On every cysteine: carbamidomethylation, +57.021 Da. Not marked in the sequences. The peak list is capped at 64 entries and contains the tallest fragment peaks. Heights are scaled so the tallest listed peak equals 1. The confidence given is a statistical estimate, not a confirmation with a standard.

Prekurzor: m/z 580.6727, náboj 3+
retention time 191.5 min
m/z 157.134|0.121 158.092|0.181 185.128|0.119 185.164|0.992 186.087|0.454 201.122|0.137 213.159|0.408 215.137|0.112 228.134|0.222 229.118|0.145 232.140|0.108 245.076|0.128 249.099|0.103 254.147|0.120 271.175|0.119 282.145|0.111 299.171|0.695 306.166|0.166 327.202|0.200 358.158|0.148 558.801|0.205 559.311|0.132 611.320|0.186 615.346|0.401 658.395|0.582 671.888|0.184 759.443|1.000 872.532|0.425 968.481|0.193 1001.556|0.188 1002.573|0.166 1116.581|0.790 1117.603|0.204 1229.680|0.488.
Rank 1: VLNALLDEITGALNRK
Confidence: secure, 99%
Next best: n/a
PTMs: none
Error: +1.2 ppm
Bonds covered: 9 of 15
From protein: DNA-binding protein HU-alpha (hupA, Q9HTL0)
Taxon: Pseudomonas aeruginosa
Residues whose order the peaks leave open: V1-L2, G11-K16
Fragment assignments: {"y(6)": 658.395, "y(7) +T": 759.443, "y(8) +I": 872.532, "y(9) +E": 1001.556, "y(10) +D": 1116.581, "y(10)²⁺": 558.801, "y(11) +L": 1229.680, "y(11)²⁺": 615.346, "y(12)²⁺ +L": 671.888, "b(2) +VL": 213.159, "b(3) +N": 327.202, "a(2)": 185.164, "int. AL-CO": 157.134, "int. NA-CO": 158.092, "int. AL": 185.128, "int. NA": 186.087, "int. LD-CO": 201.122, "int. IT": 215.137, "int. LN": 228.134, "int. LD": 229.118, "int. DE": 245.076, "int. LNA": 299.171, "int. LDE": 358.158}

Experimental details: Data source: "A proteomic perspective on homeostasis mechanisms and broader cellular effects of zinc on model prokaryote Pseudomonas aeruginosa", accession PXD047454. Sample origin: Pseudomonas aeruginosa PAO1. Recorded for this sample: material: cells; medium: M9 minimal medium; time: 16 h (mid-log phase). Cleaved with trypsin. Acquired on Q Exactive.